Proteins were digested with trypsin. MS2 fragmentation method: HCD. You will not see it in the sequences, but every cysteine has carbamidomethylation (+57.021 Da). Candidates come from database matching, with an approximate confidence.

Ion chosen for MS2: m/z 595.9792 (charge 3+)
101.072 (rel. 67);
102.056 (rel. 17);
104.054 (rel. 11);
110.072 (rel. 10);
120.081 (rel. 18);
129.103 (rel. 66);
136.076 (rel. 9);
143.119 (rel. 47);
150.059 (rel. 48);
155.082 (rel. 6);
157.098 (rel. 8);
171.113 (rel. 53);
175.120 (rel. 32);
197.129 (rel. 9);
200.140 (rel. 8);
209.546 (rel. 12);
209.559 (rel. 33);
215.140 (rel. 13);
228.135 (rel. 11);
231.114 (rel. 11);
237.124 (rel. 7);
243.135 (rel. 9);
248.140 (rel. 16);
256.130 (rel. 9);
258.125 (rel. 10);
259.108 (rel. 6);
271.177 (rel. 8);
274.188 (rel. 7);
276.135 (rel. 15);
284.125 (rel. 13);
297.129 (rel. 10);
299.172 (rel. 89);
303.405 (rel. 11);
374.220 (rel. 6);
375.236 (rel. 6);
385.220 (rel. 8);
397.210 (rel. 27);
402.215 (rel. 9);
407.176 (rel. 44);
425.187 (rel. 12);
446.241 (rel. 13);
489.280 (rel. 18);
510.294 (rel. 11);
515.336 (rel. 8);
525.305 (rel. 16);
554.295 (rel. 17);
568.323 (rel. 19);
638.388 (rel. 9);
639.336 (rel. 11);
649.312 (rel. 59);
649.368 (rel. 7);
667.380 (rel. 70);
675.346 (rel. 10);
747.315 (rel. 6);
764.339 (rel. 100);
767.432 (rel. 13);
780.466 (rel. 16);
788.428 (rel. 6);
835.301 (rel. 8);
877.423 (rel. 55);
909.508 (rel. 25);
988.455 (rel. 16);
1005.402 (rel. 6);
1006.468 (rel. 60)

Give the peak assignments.
y(1) +R (175.12), y(2) +V (274.19), y(3) +T (375.24), y(4) +N (489.28), y(5) +C (649.31), y(6) +D (764.34), y(7) +I (877.42), y(8) +E (1006.47), b(3) +AAK (271.18), b(6) +PGE (554.30), b(7) +L (667.38), b(8) +I (780.47), b(9) +E (909.51), y(6)-17 (747.32), y(8)-18 (988.46), b(7)-18 (649.37), internal PGE (284.13), internal PGEL (397.21), internal PGELI (510.29), internal PGELIE (639.34), immonium E (102.06)

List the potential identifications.
AAKPGELIEIDCNTVR - near certain, 99%

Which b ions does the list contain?
b3, b6, b7, b8 and b9.

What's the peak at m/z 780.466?
m/z 780.466 is labelled b(8), which refers to the first 8 residues (AAKPGELI), charge 1+.

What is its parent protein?
CG16985 protein (BcDNA:RE30174, Q9VZZ6), residues 95 to 110.